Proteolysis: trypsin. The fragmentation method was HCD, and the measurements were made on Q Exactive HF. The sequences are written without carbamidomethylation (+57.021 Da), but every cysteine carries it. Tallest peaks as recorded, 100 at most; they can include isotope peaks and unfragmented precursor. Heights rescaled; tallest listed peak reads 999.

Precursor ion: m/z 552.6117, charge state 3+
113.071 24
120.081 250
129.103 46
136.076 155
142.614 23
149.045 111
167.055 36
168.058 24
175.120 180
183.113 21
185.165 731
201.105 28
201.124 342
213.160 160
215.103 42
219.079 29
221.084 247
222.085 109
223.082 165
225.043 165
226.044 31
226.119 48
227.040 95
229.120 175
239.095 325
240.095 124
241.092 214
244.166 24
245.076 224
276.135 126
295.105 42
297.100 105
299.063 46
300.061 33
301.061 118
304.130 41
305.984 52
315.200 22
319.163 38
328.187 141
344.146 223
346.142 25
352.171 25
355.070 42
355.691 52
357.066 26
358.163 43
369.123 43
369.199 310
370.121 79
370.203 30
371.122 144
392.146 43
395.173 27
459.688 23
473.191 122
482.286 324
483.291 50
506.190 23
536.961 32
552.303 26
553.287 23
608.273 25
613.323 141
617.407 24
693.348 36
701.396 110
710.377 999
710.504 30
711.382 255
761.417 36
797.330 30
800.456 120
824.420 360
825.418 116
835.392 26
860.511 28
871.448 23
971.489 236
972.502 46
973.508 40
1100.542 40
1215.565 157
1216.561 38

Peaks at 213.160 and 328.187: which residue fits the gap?
Here the gap is 115.027, a match for aspartate (D) with its residue mass of 115.027.

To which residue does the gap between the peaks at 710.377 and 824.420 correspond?
The step is 114.043; asparagine (N) has residue mass 114.043 and matches it.

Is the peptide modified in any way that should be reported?
No reportable modification.

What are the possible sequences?
#1 IVDLDEFNPMLGHR, probability 99%

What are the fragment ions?
120.081 (Imm-F), 175.120 (y1), 185.165 (a2), 201.124 (int(DL-CO)), 213.160 (b2), 215.103 (int(VD)), 229.120 (int(DL)), 245.076 (int(DE)), 328.187 (b3), 344.146 (int(DLD)), 352.171 (y3-NH3), 355.691 (y6++), 358.163 (int(LDE)), 369.199 (y3), 370.203 (y3 isotope), 392.146 (int(DEF)), 473.191 (int(DLDE)), 482.286 (y4), 483.291 (y4 isotope), 506.190 (int(DEFN)), 608.273 (y10++), 613.323 (y5), 693.348 (y6-NH3), 710.377 (y6), 711.382 (y6 isotope), 824.420 (y7), 825.418 (y7 isotope), 971.489 (y8), 1100.542 (y9), 1215.565 (y10), 1216.561 (y10 isotope)